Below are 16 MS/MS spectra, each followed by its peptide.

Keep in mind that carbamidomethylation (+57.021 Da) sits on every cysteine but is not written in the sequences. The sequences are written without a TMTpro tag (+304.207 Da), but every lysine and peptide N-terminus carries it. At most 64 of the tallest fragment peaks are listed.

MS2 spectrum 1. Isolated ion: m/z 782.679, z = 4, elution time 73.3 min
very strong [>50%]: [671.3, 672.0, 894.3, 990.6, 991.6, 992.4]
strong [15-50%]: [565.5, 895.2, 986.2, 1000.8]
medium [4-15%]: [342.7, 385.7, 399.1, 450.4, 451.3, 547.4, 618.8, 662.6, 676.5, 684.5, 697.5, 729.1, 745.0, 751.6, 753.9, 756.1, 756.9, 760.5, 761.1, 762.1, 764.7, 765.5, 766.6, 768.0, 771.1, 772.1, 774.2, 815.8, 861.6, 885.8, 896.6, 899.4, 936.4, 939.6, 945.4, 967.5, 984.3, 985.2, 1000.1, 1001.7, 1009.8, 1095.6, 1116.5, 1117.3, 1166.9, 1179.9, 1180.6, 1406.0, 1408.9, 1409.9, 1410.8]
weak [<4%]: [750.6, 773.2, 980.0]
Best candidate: NQHLVSQQKDPDTEEYRK (near certain)
Theoretical neutral mass: 3126.6880 Da
Ion assignments: 451.3 y1+ +K; 450.4 y4++ +EYR; 565.5 y6++ +TE; 671.3 y8++ +PD; 729.1 y9++ +D; 1116.5 y13++; 745.0 y13+++; 547.4 b2+ +NQ; 684.5 b3+ +H; 342.7 b3++; 896.6 b5+ +LV; 894.3 b10++; 1179.9 b15++; 1000.1 b12++ or y11-H2O++

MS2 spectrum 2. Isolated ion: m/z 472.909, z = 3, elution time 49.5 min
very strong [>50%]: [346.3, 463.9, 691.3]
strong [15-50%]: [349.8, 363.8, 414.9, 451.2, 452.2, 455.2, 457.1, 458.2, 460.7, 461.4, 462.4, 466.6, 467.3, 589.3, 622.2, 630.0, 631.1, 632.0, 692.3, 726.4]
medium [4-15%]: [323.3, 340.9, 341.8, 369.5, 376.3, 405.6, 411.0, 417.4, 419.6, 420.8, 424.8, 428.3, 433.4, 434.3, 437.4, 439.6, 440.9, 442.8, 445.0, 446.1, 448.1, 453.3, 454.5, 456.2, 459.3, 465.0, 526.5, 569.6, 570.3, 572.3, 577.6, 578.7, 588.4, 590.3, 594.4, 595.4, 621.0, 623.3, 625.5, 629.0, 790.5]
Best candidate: VGQHPCCVR (near certain)
Theoretical neutral mass: 1415.7087 Da
Ion assignments: 434.3 y3+ +CVR; 594.4 y4+ +C; 691.3 y5+ +P; 346.3 y5++; 414.9 y6++ +H; 461.4 b2+ +VG; 589.3 b3+ +Q; 726.4 b4+ +H; 363.8 b4++; 376.3 a1+; 572.3 b7++ or b3-NH3+; 467.3 prec-H2O+++; 590.3 b3+ isotope; 692.3 y5+ isotope

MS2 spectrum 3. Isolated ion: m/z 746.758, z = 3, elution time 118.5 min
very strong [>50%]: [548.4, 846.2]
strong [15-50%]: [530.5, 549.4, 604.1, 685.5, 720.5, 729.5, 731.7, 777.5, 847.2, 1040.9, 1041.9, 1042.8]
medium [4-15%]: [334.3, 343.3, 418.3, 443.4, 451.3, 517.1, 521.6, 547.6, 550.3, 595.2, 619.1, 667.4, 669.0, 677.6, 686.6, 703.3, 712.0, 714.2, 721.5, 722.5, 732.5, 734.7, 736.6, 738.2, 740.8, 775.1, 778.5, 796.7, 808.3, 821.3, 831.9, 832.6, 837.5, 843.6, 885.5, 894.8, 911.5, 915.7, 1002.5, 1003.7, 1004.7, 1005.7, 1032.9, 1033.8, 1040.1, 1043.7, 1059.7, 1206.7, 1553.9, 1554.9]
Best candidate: ITSGNPQGFFSIHPK (near certain)
Theoretical neutral mass: 2237.2454 Da
Ion assignments: 451.3 y1+ +K; 548.4 y2+ +P; 685.5 y3+ +H; 343.3 y3++; 443.4 y5++ +SI; 517.1 y6++ +F; 619.1 y8++ +GF; 731.7 y10++ +PQ; 418.3 b1+ +I; 1002.5 b7+; 1059.7 b8+ +G; 530.5 b8++; 1206.7 b9+ +F; 604.1 b9++; 677.6 b10++ +F; 1553.9 b12+ +SI; 846.2 b13++ +H; 894.8 b14++ +P; 667.4 y3-H2O+; 722.5 y10-H2O++; 712.0 b11-H2O++; 777.5 b5+ or b12++; 885.5 y5+ or b14-H2O++; 740.8 prec-H2O+++; 549.4 y2+ isotope; 686.6 y3+ isotope; 1554.9 b12+ isotope

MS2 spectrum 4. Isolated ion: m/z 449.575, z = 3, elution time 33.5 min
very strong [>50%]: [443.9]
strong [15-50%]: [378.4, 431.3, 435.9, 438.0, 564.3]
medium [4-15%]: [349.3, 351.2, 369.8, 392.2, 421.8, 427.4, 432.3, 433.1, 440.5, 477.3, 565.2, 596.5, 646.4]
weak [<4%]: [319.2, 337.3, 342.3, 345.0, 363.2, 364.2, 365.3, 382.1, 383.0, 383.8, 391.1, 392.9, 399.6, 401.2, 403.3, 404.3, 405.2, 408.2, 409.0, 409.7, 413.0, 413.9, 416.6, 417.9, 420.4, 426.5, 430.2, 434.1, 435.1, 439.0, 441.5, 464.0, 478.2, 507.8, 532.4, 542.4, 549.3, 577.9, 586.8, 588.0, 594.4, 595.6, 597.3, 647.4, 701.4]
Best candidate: VQNHSGSSAR (near certain)
Theoretical neutral mass: 1345.7023 Da
Ion assignments: 477.3 y5+; 564.3 y6+ +S; 351.2 y7++ +H; 404.3 b1+ +V; 532.4 b2+ +Q; 646.4 b3+ +N; 392.2 b4++ +H; 435.9 b5++ +S; 443.9 prec-H2O+++; 478.2 y5+ isotope; 565.2 y6+ isotope; 647.4 b3+ isotope

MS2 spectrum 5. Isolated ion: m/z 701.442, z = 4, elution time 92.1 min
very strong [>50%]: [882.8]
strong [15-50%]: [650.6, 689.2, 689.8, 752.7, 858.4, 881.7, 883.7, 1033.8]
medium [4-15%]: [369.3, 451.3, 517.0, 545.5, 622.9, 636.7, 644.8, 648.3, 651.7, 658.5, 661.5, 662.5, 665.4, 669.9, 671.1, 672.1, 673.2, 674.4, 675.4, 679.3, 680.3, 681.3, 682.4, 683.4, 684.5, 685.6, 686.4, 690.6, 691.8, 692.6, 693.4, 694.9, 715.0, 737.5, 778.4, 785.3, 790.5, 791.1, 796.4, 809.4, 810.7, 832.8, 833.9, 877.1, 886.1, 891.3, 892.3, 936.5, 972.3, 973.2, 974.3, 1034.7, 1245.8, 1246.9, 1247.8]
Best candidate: KPPTGPLPPSKEPLK (near certain)
Theoretical neutral mass: 2801.7525 Da
Ion assignments: 451.3 y1+ +K; 661.5 y3+ +PL; 790.5 y4+ +E; 752.7 y8++; 886.1 y11++ +GPL; 936.5 y12++ +T; 1033.8 y14++ +PP; 737.5 b1+ +K; 369.3 b1++; 517.0 b4++ +PPT; 650.6 b7++ +GPL; 791.1 b10++ +PPS; 715.0 b12+++ +KE; 689.8 y14+++ or b8-H2O++; 662.5 y3+ isotope

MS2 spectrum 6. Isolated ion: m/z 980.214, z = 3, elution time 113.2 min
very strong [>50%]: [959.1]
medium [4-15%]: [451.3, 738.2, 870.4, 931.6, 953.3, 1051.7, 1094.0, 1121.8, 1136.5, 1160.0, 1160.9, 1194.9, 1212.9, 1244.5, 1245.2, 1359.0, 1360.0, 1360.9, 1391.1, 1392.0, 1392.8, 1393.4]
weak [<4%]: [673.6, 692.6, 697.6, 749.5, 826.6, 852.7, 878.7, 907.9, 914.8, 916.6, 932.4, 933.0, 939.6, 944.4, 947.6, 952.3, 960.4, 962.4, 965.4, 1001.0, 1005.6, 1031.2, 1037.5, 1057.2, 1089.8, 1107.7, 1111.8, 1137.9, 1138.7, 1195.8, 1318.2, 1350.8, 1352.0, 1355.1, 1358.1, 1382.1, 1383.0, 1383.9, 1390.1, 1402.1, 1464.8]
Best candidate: M[+15.9949]VLTLTQQNDESKEFVK (very likely)
Theoretical neutral mass: 2937.6303 Da
Ion assignments: 451.3 y1+ +K; 697.6 y3+ +FV; 826.6 y4+ +E; 852.7 y9++; 1031.2 y12++ +TQQ; 1194.9 y15++ +LTL; 1464.8 b10+; 1057.2 b13++ +ESK; 1121.8 b14++ +E; 1244.5 y16++ or b16++

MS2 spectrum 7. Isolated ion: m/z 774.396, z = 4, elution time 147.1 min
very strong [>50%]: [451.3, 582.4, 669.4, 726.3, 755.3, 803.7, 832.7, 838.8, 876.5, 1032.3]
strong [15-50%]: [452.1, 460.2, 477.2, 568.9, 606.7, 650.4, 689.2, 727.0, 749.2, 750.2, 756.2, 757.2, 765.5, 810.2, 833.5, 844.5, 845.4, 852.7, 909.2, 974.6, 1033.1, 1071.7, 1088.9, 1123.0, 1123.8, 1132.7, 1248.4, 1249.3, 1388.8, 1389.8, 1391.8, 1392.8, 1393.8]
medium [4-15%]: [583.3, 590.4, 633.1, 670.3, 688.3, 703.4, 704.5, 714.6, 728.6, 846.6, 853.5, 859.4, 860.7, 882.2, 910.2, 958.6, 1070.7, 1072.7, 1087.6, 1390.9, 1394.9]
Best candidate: RAEDYPIDLYYLMDLSYSMK (near certain)
Theoretical neutral mass: 3093.5688 Da
Ion assignments: 451.3 y1+ +K; 582.4 y2+ +M; 669.4 y3+ +S; 832.7 y4+ +Y; 460.2 y5++ +S; 1391.8 y9+; 859.4 y11++ +YY; 633.1 b8++; 852.7 b11++ +LYY; 909.2 b12++ +L; 974.6 b13++ +M; 1088.9 b15++ +DL; 1032.3 b14++ or y6+; 452.1 y1+ isotope; 583.3 y2+ isotope; 670.3 y3+ isotope; 833.5 y4+ isotope; 1392.8 y9+ isotope

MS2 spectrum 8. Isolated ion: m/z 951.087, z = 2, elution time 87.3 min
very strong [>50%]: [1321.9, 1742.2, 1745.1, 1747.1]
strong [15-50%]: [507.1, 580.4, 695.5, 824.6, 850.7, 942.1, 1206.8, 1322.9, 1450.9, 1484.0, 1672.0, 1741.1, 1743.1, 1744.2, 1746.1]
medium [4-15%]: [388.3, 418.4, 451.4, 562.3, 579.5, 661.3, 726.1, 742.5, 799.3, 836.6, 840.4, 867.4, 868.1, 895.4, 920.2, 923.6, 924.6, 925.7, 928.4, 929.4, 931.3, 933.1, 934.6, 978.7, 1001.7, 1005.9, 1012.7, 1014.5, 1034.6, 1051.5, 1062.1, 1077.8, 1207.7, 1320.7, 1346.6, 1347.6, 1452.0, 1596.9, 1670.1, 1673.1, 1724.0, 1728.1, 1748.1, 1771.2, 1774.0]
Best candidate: LKQVEDEK (near certain)
Theoretical neutral mass: 1900.1451 Da
Ion assignments: 451.4 y1+ +K; 580.4 y2+ +E; 695.5 y3+ +D; 824.6 y4+ +E; 923.6 y5+ +V; 1051.5 y6+ +Q; 1484.0 y7+ +K; 742.5 y7++; 418.4 b1+ +L; 850.7 b2+ +K; 978.7 b3+ +Q; 1077.8 b4+ +V; 1206.8 b5+ +E; 1321.9 b6+ +D; 1450.9 b7+ +E; 726.1 b7++; 1034.6 y6-NH3+; 942.1 prec-H2O++; 1207.7 b5+ isotope; 1322.9 b6+ isotope; 1452.0 b7+ isotope

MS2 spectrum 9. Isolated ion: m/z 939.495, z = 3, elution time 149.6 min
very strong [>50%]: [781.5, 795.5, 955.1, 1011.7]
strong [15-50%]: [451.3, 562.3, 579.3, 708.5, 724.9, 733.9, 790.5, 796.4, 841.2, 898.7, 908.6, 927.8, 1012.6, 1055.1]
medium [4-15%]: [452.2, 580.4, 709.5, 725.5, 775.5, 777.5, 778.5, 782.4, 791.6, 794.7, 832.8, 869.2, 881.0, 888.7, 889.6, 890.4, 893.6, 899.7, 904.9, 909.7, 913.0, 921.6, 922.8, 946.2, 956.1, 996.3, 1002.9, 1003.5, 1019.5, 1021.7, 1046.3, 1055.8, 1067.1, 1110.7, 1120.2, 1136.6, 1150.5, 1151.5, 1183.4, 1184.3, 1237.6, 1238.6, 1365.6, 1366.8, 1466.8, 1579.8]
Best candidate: AAQSLDEMSQTITDLLSEQK (near certain)
Theoretical neutral mass: 2815.4770 Da
Ion assignments: 451.3 y1+ +K; 579.3 y2+ +Q; 708.5 y3+ +E; 795.5 y4+ +S; 908.6 y5+ +L; 1136.6 y7+ +DL; 775.5 b5+; 890.4 b6+ +D; 1019.5 b7+ +E; 1150.5 b8+ +M; 1365.6 b10+ +SQ; 1466.8 b11+ +T; 733.9 b11++; 841.2 b13++ +IT; 898.7 b14++ +D; 955.1 b15++ +L; 1011.7 b16++ +L; 1055.1 b17++ +S; 562.3 y2-NH3+; 777.5 y4-H2O+; 1003.5 y6-H2O+; 724.9 b11-H2O++; 889.6 b14-H2O++; 946.2 b15-H2O++; 1046.3 b17-H2O++; 1110.7 b18-H2O++; 781.5 b12-H2O++ or y11-H2O++; 790.5 y11++ or b12++; 1021.7 y6+ or y15++; 1237.6 b9+ or y8+; 452.2 y1+ isotope; 580.4 y2+ isotope; 709.5 y3+ isotope; 796.4 y4+ isotope; 909.7 y5+ isotope; 1366.8 b10+ isotope

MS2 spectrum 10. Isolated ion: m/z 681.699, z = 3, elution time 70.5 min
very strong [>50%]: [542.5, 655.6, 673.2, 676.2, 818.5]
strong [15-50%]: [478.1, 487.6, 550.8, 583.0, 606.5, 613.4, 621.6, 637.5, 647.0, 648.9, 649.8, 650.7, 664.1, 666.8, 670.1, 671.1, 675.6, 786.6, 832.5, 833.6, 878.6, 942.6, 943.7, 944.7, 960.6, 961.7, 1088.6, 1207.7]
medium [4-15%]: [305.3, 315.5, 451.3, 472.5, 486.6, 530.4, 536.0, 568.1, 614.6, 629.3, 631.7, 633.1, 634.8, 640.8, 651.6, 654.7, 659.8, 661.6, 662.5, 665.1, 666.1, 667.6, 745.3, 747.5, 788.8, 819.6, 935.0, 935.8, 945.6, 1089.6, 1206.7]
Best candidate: QQSVAHQQSGSELALR (near certain)
Theoretical neutral mass: 2042.0830 Da
Ion assignments: 472.5 y4+; 745.3 y7+ +GSE; 832.5 y8+ +S; 960.6 y9+ +Q; 1088.6 y10+ +Q; 613.4 y11++ +H; 648.9 y12++ +A; 747.5 b4+; 818.5 b5+ +A; 542.5 b7++ +HQ; 606.5 b8++ +Q; 786.6 b12++; 878.6 b14++ +LA; 935.0 b15++ +L; 819.6 b5+ isotope; 833.6 y8+ isotope; 961.7 y9+ isotope; 1089.6 y10+ isotope

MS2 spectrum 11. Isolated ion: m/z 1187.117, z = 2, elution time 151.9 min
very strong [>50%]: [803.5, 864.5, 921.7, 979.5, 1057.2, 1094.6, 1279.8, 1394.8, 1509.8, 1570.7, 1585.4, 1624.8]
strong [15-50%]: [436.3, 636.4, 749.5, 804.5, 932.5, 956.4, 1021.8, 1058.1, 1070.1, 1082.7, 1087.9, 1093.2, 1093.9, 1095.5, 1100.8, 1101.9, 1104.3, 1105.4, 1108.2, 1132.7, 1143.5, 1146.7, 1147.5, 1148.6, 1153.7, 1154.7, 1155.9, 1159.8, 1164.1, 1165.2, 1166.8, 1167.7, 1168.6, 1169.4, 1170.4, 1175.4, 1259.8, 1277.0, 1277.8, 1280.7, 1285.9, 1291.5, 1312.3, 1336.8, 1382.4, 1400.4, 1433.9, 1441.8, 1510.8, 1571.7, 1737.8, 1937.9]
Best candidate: MSLIDDDFSLEPLISAFR (near certain)
Theoretical neutral mass: 2372.2258 Da
Ion assignments: 803.5 y7+; 932.5 y8+ +E; 1132.7 y10+ +SL; 1279.8 y11+ +F; 1394.8 y12+ +D; 1509.8 y13+ +D; 1624.8 y14+ +D; 1737.8 y15+ +I; 1937.9 y17+ +SL; 436.3 b1+ +M; 636.4 b3+ +SL; 749.5 b4+ +I; 864.5 b5+ +D; 979.5 b6+ +D; 1094.6 b7+ +D; 1441.8 b10+ +FSL; 1570.7 b11+ +E; 804.5 y7+ isotope; 1095.5 b7+ isotope; 1280.7 y11+ isotope; 1510.8 y13+ isotope; 1571.7 b11+ isotope

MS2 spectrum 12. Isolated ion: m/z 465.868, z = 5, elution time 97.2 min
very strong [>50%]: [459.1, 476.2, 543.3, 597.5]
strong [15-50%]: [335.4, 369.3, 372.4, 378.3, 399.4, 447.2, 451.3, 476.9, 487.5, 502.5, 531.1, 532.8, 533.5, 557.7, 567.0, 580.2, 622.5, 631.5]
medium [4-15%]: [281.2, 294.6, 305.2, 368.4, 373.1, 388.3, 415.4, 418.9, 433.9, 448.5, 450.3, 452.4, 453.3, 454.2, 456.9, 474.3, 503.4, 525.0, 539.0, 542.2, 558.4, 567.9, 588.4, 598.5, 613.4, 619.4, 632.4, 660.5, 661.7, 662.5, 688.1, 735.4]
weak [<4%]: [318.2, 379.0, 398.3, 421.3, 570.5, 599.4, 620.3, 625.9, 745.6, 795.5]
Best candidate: KVDLEEHMFHK (near certain)
Theoretical neutral mass: 2324.3133 Da
Ion assignments: 451.3 y1+ +K; 735.4 y3+ +FH; 368.4 y3++; 433.9 y4++ +M; 502.5 y5++ +H; 335.4 y5+++; 567.0 y6++ +E; 631.5 y7++ +E; 688.1 y8++ +L; 459.1 y8+++; 745.6 y9++ +D; 369.3 b1++ +K; 418.9 b2++ +V; 476.2 b3++ +D; 532.8 b4++ +L; 597.5 b5++ +E; 487.5 b7+++ +EH; 531.1 b8+++ +M; 580.2 b9+++ +F; 452.4 y1+ isotope

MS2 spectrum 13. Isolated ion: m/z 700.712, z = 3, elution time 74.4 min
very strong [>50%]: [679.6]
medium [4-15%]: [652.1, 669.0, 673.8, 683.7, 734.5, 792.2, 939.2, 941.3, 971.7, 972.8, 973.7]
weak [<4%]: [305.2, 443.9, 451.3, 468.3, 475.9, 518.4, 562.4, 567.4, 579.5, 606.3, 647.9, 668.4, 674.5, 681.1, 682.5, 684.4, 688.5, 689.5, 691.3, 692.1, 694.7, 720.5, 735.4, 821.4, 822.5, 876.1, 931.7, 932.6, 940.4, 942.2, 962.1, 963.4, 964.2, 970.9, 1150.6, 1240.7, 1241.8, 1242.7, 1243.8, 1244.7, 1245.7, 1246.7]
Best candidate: NSIDASEEKPVM[+15.9949]R (very likely)
Theoretical neutral mass: 2099.1178 Da
Ion assignments: 734.5 b4+; 792.2 b9++; 932.6 y5-H2O+; 735.4 b4+ isotope

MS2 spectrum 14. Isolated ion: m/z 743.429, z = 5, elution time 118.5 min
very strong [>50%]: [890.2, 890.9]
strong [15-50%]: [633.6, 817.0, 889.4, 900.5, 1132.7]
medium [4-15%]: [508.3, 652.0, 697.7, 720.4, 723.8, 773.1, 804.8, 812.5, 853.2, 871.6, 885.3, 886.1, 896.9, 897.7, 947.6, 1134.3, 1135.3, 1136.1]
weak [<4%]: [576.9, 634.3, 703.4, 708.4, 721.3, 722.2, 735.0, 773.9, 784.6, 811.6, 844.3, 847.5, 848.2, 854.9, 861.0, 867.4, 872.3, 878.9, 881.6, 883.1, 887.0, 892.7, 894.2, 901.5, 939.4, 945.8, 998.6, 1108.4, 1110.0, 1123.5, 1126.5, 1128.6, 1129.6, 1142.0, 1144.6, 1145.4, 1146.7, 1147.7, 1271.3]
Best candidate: YKDGTELELKENDIKPLTSFR (near certain)
Theoretical neutral mass: 3712.1194 Da
Ion assignments: 720.4 y6+; 633.6 y8++ +IK; 812.5 y11++ +END; 723.8 y13+++ +LK; 508.3 b3++ +YKD; 652.0 b6++ +GTE; 817.0 b13+++; 900.5 b2+ or y18+++; 721.3 y6+ isotope

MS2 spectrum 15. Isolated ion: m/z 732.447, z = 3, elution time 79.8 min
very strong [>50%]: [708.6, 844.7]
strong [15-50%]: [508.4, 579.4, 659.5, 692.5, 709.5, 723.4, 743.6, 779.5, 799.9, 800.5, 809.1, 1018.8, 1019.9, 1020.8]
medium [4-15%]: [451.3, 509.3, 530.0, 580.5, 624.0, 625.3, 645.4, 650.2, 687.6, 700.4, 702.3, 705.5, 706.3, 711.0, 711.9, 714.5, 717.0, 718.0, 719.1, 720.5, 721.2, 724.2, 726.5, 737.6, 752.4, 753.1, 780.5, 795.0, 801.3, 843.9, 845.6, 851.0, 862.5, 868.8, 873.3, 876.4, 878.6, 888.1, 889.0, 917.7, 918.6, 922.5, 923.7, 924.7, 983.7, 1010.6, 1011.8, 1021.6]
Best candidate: KPSHTSAVSIAGK (near certain)
Theoretical neutral mass: 2194.3255 Da
Ion assignments: 451.3 y1+ +K; 508.4 y2+ +G; 579.4 y3+ +A; 692.5 y4+ +I; 779.5 y5+ +S; 878.6 y6+ +V; 737.6 b1+ +K; 624.0 b6++; 659.5 b7++ +A; 708.6 b8++ +V; 752.4 b9++ +S; 809.1 b10++ +I; 844.7 b11++ +A; 873.3 b12++ +G; 743.6 b9-H2O++; 726.5 prec-H2O+++; 509.3 y2+ isotope; 780.5 y5+ isotope

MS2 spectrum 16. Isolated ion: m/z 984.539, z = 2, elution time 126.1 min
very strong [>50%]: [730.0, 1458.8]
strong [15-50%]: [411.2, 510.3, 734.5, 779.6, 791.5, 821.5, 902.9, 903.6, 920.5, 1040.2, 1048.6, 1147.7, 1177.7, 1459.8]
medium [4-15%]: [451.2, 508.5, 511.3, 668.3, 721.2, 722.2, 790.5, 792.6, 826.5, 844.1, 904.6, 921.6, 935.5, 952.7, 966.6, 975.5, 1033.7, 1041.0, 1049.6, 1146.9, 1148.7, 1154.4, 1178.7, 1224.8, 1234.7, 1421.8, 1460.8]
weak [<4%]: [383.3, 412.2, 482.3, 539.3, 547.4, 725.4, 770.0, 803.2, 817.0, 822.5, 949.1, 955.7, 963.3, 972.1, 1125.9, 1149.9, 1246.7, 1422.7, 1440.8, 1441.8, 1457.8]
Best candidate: NQSDADLEALRK (very likely)
Theoretical neutral mass: 1967.0933 Da
Ion assignments: 451.2 y1+ +K; 791.5 y4+ +ALR; 920.5 y5+ +E; 1033.7 y6+ +L; 1148.7 y7+ +D; 668.3 y9++ +DA; 1421.8 y10+ +S; 547.4 b2+ +NQ; 935.5 b6+; 1048.6 b7+ +L; 1177.7 b8+ +E; 721.2 a4+; 792.6 y4+ isotope; 921.6 y5+ isotope; 1049.6 b7+ isotope; 1178.7 b8+ isotope; 1422.7 y10+ isotope

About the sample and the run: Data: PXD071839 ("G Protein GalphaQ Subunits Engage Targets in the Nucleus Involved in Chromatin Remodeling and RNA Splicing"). Sample origin: Homo sapiens. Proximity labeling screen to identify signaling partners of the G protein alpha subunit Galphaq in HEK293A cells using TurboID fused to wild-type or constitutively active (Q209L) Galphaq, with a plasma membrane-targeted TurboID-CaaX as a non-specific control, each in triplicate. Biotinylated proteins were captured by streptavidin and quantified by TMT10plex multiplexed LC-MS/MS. Biotin labeling (500 µM, 1 h), streptavidin pulldown, on-bead trypsin digestion, TMT10plex labeling, high-pH reversed-phase fractionation into 8 fractions; nano-LC C18 on Orbitrap Fusion with multinotch SPS-MS3; Proteome Discoverer 2.4. Conditions of this sample: strain: HEK293A; material: cells; extract: streptavidin pulldown of biotinylated proteins; multiplexed conditions: Galphaq(Q209L)-TurboID, Galphaq(wild type)-TurboID, TurboID-CaaX control. Protein digestion was performed with trypsin. Mass spectrometer: Orbitrap Fusion. Fragmentation method: CID. MS2 resolution: low (0.5 m/z tolerance).